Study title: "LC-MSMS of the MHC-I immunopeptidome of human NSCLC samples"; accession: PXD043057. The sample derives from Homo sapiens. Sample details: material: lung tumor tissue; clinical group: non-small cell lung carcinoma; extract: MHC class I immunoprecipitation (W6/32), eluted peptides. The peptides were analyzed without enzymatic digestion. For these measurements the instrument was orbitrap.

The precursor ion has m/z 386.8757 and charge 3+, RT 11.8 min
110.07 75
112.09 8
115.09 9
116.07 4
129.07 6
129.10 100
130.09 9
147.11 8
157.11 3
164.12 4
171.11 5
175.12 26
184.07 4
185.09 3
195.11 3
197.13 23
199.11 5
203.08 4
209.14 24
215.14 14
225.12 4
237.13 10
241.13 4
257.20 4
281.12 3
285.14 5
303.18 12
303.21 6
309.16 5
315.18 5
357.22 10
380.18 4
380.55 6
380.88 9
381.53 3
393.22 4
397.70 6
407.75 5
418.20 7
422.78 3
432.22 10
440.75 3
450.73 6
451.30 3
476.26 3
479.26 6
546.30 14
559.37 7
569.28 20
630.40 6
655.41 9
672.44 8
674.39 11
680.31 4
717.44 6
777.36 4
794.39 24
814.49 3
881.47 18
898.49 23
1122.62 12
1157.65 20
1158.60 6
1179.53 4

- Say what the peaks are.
  110.07 Imm-H; 175.12 y1; 209.14 a2; 794.39 y6; 569.28 y4; 303.18 y2; 237.13 b2; 432.22 y3; 112.09 Imm-R-NH3; 397.70 y6++; 285.14 y4++; 680.31 y5-NH3; 777.36 y6-NH3; 157.11 y1-H2O

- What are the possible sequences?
  HVKPQHEQR (99%)

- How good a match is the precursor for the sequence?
  The calculated m/z is 386.8757, so the error is -0.1 ppm.

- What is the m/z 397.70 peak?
  m/z 397.70 represents y6++, namely the last 6 residues (PQHEQR), charge 2+.

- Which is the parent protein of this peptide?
  Lymphoid enhancer-binding factor 1 (LEF1, Q9UJU2), residues 281 to 289.

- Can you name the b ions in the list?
  b2.